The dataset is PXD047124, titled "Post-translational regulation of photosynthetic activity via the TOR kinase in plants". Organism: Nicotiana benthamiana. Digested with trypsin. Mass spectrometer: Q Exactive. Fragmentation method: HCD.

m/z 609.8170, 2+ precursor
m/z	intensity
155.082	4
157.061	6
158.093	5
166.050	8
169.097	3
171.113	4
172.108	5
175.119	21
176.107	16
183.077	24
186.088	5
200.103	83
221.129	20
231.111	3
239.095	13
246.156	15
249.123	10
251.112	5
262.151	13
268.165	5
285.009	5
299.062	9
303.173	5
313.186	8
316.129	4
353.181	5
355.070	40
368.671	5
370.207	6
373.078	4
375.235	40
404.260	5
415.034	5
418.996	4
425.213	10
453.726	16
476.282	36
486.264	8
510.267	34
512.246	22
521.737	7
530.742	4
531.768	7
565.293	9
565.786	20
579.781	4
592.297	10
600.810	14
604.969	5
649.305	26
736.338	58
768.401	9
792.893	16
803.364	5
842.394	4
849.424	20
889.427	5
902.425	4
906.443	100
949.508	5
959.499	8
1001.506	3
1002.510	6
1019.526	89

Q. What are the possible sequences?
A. AQLGLSHSYSR [secure]

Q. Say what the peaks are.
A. 175.119 [y1] | 262.151 [y2] | 425.213 [y3] | 512.246 [y4] | 649.305 [y5] | 736.338 [y6] | 368.671 [y6++] | 849.424 [y7] | 906.443 [y8] | 453.726 [y8++] | 1019.526 [y9] | 510.267 [y9++] | 200.103 [b2] | 313.186 [b3] | 370.207 [b4] | 158.093 [y1-NH3] | 1001.506 [y9-H2O] | 565.293 [y10-H2O++] | 565.786 [y10-NH3++] | 183.077 [b2-NH3] | 353.181 [b4-NH3] | 172.108 [a2] | 600.810 [parent-H2O++] | 171.113 [int LG]

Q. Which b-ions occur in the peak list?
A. b2, b3 and b4.